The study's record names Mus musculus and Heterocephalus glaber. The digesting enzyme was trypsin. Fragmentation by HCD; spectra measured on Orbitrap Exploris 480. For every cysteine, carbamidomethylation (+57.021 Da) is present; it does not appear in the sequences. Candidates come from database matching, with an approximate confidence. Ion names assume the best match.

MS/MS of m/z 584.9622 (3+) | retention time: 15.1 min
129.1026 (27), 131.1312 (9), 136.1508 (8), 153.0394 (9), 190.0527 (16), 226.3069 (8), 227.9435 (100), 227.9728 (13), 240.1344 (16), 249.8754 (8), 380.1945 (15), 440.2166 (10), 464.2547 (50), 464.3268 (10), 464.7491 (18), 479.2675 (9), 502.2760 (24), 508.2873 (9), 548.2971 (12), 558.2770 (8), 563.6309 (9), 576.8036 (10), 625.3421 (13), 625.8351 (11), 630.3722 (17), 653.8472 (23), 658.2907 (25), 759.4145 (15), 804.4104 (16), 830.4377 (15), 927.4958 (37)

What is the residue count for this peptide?
Its length is 17 residues.

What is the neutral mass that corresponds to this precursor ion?
The value is 1751.865 Da, the product of (m/z − 1.00728) and 3.

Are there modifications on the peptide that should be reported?
Yes, it is modified: acetylation on the N-terminus and oxidation on M1.

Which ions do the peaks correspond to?
mz,ion
502.2760,y5
630.3722,y6
759.4145,y7
830.4377,y8
927.4958,y9
464.2547,y9^2+
548.2971,y11^2+
576.8036,y12^2+
625.3421,y13^2+
653.8472,y14^2+
190.0527,b1
658.2907,b6
440.2166,b4-CH4SO
563.6309,precursor-CH4SO^3+
240.1344,internal-APA

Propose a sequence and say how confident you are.
* (ac)-M(ox)EKGPGPAPAEKAQGAR [very strong]

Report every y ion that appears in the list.
y5, y6, y7, y8, y9, y11, y12, y13 and y14.

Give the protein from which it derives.
GTP cyclohydrolase 1 (Gch1, A0AAX6NRT2, Heterocephalus glaber), residues 1 to 17.

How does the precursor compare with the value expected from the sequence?
The calculated m/z comes out at 584.9614, for an error of +1.3 ppm.